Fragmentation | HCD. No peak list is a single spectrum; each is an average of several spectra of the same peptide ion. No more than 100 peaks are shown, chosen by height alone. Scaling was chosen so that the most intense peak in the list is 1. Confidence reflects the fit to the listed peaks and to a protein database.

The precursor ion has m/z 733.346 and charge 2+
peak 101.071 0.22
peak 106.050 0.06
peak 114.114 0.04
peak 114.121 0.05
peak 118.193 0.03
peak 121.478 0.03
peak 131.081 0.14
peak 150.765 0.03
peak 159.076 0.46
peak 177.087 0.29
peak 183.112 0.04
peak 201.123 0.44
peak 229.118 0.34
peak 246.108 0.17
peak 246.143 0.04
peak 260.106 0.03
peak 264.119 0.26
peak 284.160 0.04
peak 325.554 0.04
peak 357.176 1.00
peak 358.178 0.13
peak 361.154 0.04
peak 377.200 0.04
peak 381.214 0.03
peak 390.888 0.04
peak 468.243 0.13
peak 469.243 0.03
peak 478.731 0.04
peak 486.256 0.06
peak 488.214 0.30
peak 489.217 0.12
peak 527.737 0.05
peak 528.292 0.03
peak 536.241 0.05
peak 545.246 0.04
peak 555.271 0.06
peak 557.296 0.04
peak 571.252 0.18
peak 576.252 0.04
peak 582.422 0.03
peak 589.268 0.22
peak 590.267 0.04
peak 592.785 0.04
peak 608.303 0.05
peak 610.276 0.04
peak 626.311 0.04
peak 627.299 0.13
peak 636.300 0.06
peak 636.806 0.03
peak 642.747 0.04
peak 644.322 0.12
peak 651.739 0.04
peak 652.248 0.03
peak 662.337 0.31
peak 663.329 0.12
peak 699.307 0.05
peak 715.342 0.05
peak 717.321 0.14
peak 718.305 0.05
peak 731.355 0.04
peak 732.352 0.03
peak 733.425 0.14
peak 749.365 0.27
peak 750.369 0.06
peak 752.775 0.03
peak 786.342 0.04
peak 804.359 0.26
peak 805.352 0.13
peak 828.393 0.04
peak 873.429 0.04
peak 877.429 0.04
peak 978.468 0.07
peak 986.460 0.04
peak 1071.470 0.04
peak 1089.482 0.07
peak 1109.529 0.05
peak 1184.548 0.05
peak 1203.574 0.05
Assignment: DIQMTQSPSTLSAS
Confidence in the match: 0.99
Competing matches: n/a
Mods: none; Molecular formula: C59H100N16O25S; Cleavages seen: 10 of 13; Residues whose order the peaks leave open: D1-I2, P8-T10
Annotation:
- 357.176: b3
- 159.076: y2-H2O
- 201.123: a2
- 229.118: b2
- 662.337: y7
- 488.214: b4
- 177.087: y2
- 749.365: y8
- 804.359: b7
- 264.119: y3
- 101.071: imm. Q
- 589.268: b5
- 571.252: b5-H2O
- 246.108: y3-H2O
- 717.321: b6
- 805.352: b7 isotope
- 358.178: b3 isotope
- 644.322: y7-H2O
- 489.217: internal-QMTQ
- 978.468: y10
- 1089.482: b10
- 486.256: internal-PSTLS
- 106.050: y1
- 750.369: y8 isotope
- 699.307: b6-H2O
- 1109.529: y11
- 1184.548: b11-H2O
- 786.342: b7-H2O
- 877.429: y9
- 1071.470: b10-H2O
- 731.355: y8-H2O
- 590.267: b5 isotope
- 377.200: y4
- 361.154: internal-QMT
- 557.296: internal-PSTLSA
- 732.352: y8-H2O isotope
- 260.106: internal-QM